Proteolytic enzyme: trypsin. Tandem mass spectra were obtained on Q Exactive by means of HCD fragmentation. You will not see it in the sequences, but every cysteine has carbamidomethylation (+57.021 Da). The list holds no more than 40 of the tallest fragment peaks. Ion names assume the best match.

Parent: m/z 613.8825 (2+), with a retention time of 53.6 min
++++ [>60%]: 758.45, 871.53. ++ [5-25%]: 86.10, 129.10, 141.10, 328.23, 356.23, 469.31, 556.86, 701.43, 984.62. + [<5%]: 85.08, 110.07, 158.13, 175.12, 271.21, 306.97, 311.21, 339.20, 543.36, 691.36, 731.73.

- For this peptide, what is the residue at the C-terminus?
  Arginine [R].

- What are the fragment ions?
  - 175.12: y1
- 543.36: y5
- 701.43: y7
- 758.45: y8
- 871.53: y9
- 984.62: y10
- 356.23: b2
- 469.31: b3
- 339.20: b2-NH3
- 328.23: a2
- 86.10: imm L/I

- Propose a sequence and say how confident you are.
  K[GG]LLGSALALAR (prob. 99%)

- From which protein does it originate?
  NADPH oxidase 2 (Cybb, Q61093), residues 44 to 54.

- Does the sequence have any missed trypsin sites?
  No, none.

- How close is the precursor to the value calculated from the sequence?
  The calculated m/z equals 613.8826; accordingly, the error equals -0.2 ppm.